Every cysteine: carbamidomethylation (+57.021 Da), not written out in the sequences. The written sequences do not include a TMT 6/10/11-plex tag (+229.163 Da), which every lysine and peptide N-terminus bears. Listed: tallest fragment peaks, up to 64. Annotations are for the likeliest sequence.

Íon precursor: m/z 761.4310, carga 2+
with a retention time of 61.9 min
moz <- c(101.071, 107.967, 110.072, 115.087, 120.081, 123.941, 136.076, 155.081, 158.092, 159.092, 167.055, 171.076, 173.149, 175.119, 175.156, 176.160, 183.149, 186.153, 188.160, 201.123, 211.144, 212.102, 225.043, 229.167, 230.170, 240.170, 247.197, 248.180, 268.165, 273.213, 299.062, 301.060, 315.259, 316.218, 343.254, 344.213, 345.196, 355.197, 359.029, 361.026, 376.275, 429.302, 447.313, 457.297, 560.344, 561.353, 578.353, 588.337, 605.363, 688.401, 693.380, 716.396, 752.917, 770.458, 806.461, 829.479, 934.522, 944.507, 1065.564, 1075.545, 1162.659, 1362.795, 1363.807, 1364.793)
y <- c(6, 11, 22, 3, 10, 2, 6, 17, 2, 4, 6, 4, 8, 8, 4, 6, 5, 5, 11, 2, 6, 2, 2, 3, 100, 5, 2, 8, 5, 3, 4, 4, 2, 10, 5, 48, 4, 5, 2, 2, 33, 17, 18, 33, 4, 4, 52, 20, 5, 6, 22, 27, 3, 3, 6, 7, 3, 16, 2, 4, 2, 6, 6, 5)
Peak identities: 101.071 (immonium Q) | 230.170 (tag ion) | 316.218 (a1) | 344.213 (b1) | 376.275 (y1) | 429.302 (a2) | 447.313 (y2) | 457.297 (b2) | 560.344 (a3) | 578.353 (y3) | 588.337 (b3) | 688.401 (a4) | 693.380 (y4) | 716.396 (b4) | 752.917 (precursor-17^2+) | 806.461 (y5) | 829.479 (b5) | 934.522 (y6) | 944.507 (b6) | 1065.564 (y7) | 1075.545 (b7)
Top candidate: NLMQLN[Deamidated]MAK
Posterior probability: 99%
Other contenders: -
Mods: deamidation on N6 | Formula: C60[13C]8H118N14[15N]2O18S2 | Calculated monoisotopic mass: 1520.8461 Da | Error: +0.9 ppm | Explained intensity: 65% | From protein: Keratocan (KERA, O60938) | Location: 193-201 | Neutral mass: 1520.847 Da | Order not shown by the fragments: none

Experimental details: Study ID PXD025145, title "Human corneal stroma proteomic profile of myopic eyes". The sample comes from Homo sapiens. Sample details: run type: fraction series; material: corneal stroma tissue (surgical lenticule); clinical group: myopia; tmt channels: low myopia (3 pools) and high myopia (3 pools); fraction: fraction 11. The digest was prepared with trypsin. These are HCD spectra acquired on Q Exactive.